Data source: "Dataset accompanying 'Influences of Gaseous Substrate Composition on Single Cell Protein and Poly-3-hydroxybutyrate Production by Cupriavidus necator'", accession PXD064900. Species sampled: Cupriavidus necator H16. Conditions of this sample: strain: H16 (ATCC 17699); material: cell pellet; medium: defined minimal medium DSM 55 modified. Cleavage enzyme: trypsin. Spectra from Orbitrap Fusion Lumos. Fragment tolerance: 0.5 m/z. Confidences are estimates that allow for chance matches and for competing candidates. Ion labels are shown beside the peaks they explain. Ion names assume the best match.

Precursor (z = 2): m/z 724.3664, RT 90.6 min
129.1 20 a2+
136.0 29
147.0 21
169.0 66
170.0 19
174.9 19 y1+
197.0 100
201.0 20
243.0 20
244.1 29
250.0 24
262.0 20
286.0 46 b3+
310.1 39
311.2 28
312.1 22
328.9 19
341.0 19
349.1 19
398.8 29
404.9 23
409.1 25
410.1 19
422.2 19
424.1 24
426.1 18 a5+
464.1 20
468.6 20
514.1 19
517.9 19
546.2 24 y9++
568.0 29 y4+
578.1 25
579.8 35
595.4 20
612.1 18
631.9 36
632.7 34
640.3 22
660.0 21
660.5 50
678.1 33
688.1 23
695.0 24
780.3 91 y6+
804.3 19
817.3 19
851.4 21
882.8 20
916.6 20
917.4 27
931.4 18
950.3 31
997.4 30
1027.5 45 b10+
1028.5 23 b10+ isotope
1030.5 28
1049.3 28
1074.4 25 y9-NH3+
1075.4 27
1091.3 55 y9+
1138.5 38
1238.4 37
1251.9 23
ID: VGEAPITPDFVM[+15.9949]R, probable, 90%
Modified residues: oxidation on M12
Calculated monoisotopic mass: 1446.7177 Da
Error: +0.4 ppm
Share of listed intensity explained: 22%
Bonds covered: 6 of 12
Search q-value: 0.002
Protein: Phosphoglucosamine mutase (glmM, Q0K8Y7)
Residues whose order the peaks leave open: V1-E3, P5-T7, P8-D9, V11-M12